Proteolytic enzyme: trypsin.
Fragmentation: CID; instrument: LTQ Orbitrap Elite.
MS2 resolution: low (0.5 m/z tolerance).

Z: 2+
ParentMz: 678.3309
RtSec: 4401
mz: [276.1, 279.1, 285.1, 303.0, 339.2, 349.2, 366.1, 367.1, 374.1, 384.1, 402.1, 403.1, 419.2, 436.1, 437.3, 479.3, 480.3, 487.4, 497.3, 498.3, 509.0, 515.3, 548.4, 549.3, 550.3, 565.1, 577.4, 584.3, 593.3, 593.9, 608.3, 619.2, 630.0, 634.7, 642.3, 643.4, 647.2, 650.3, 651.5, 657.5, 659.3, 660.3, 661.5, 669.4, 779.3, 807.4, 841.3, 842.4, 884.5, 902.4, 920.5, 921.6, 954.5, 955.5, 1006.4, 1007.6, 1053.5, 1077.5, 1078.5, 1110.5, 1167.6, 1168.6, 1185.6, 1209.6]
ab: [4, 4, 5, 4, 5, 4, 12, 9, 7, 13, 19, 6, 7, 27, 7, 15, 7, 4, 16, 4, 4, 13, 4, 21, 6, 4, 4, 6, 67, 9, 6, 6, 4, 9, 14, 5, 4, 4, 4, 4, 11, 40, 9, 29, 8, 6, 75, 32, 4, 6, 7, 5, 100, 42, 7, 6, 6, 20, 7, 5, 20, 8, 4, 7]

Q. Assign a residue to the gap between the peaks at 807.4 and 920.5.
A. The two peaks differ by 113.1; this matches leucine or isoleucine (L/I), residue mass 113.1.

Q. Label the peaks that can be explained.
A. y2 = 276.1 | y3 = 436.1 | y4 = 549.3 | y6 = 841.3 | y7 = 954.5 | y8 = 1053.5 | y9 = 1110.5 | y10 = 1167.6 | y10^2 = 584.3 | y11^2 = 634.7 | b4 = 303.0 | b5 = 402.1 | b6 = 515.3 | b8 = 807.4 | b9 = 920.5 | b11 = 1209.6 | y3-17 = 419.2 | b4-18 = 285.1 | b5-18 = 384.1 | b6-18 = 497.3 | b9-18 = 902.4 | a5 = 374.1 | a7 = 650.3 | b7-18 or y5-18 = 660.3 | prec-18^2 = 669.4 | b5 M+1 = 403.1 | y3 M+1 = 437.3 | b6-18 M+1 = 498.3 | y4 M+1 = 550.3 | y6 M+1 = 842.4 | b9 M+1 = 921.6 | y7 M+1 = 955.5 | y10 M+1 = 1168.6

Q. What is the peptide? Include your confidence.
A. {"STGGVLYELC(cam)EK": 0.99}

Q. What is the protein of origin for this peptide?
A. Methylmalonyl-CoA/ethylmalonyl-CoA epimerase (HNR31_000122, A0A7W0BXA6), residues 122 to 133.

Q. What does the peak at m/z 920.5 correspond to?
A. What appears at m/z 920.5 is b9, namely the first 9 residues (STGGVLYEL), charge 1+.